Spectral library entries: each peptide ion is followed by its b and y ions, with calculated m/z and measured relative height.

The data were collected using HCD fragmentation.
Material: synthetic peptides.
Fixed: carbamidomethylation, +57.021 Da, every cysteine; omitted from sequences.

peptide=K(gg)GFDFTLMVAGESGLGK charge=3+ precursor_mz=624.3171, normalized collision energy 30
147.113[50] <y1>
204.134[110] <y2>
317.218[50] <y3>
359.690[10] <y8++>
374.240[90] <y4>
405.693[30] <b6++>
409.224[30] <y9++>
447.235[30] <b3>
461.272[190] <y5>
474.745[10] <y10++>
527.755[60] <b8++>
531.287[10] <y11++>
562.262[60] <b4>
577.289[10] <b9++>
590.314[100] <y6>
647.336[860] <y7>
709.330[90] <b5>
718.373[1000] <y8>
810.378[320] <b6>
817.441[500] <y9>
923.462[640] <b7>
948.482[210] <y10>
1054.503[370] <b8>
1061.566[40] <y11>
1153.571[20] <b9>

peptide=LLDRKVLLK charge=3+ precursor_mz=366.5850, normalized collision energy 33
147.113[1000] <y1>
227.175[90] <b2>
260.197[420] <y2>
313.703[30] <b5++>
342.202[30] <b3>
363.237[230] <b6++>
378.776[230] <y6++>
419.779[120] <b7++>
436.290[410] <y7++>
472.349[30] <y4>
492.832[810] <y8++>
600.444[20] <y5>
626.398[140] <b5>
725.467[910] <b6>
838.551[370] <b7>
871.572[30] <y7>

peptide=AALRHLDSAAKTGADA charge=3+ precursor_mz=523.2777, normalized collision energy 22
389.222[1000] <b7++>
633.320[667] <y7>
791.389[667] <y9>

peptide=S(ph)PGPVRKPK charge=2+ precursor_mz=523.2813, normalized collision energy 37
147.113[70] <y1>
244.166[200] <y2>
265.058[40] <b2>
322.080[20] <b3>
362.745[490] <y6++>
372.261[40] <y3>
391.256[230] <y7++>
439.782[790] <y8++>
450.229[20] <b8++>
528.362[50] <y4>
627.430[20] <y5>
724.483[1000] <y6>
781.504[270] <y7>
802.397[20] <b7>
878.557[20] <y8>

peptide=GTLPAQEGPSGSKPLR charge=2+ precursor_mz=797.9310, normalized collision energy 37
159.076[40] <b2>
175.119[120] <y1>
272.160[20] <b3>
288.203[10] <y2>
385.256[300] <y3>
421.248[30] <y8++>
449.759[80] <y9++>
513.351[70] <y4>
514.280[60] <y10++>
578.309[60] <y11++>
600.383[50] <y5>
613.828[90] <y12++>
654.333[30] <b14++>
657.404[130] <y6>
662.354[380] <y13++>
718.896[30] <y14++>
744.436[70] <y7>
841.489[450] <y8>
898.510[1000] <y9>
1027.553[540] <y10>
1155.612[230] <y11>
1210.606[10] <b13>
1226.649[250] <y12>
1307.659[30] <b14>
1323.702[550] <y13>

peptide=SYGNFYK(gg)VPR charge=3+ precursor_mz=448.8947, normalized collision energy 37
136.589[10] <y2++>
175.119[370] <y1>
251.103[130] <b2>
272.172[1000] <y2>
307.193[20] <y4++>
308.124[50] <b3>
371.240[660] <y3>
388.724[70] <y5++>
422.167[40] <b4>
462.259[30] <y6++>
569.235[40] <b5>
613.378[790] <y4>
776.441[500] <y5>
923.510[180] <y6>
1037.553[20] <y7>
1094.574[20] <y8>